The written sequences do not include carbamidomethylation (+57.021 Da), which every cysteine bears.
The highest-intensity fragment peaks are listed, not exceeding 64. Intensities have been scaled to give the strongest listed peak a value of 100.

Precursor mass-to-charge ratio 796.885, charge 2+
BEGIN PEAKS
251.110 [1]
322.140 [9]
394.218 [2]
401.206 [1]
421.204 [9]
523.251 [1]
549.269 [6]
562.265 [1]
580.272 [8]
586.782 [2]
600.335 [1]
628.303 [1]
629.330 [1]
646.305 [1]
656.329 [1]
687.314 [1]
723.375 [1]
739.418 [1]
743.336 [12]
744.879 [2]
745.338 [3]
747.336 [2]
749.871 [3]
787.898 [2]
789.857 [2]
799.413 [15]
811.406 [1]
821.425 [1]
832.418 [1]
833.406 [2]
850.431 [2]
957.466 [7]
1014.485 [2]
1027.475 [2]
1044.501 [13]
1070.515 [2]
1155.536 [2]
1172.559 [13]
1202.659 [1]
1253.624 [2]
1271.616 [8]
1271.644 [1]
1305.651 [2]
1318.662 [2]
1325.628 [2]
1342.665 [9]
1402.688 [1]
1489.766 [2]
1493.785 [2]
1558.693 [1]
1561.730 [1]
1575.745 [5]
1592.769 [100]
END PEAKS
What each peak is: 523.25 y4 | 580.27 y5 +G | 743.34 y6 +Y | 957.47 y7 +K(hib) | 1044.50 y8 +S | 1172.56 y9 +Q | 586.78 y9 2+ | 1271.62 y10 +V | 1342.67 y11 +A | 322.14 b3 +SYA | 421.20 b4 +V | 549.27 b5 +Q | 850.43 b7 +SK(hib) | 1070.52 b9 +YG | 562.27 y5-H2O | 1027.48 y8-NH3 | 1155.54 y9-NH3 | 1253.62 y10-H2O | 1325.63 y11-NH3 | 832.42 b7-H2O | 833.41 b7-NH3 | 1592.77 p
Proposed peptide: SYAVQSK(hib)YGDFNK
P(correct): 90%
PTMs: hydroxyisobutyrylation on K7
Molecular formula: C72H105N17O24
Source protein: Moesin (Msn, P26041)
Protein's organism: Mus musculus

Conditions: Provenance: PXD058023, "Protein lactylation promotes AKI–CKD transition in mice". Sampled organism(s): Mus musculus. Experimental condition: material: kidney. Cleaved with trypsin. Spectra were acquired on timsTOF Pro. Multiply charged fragments may be listed at their singly charged m/z, since the data were charge-deconvoluted.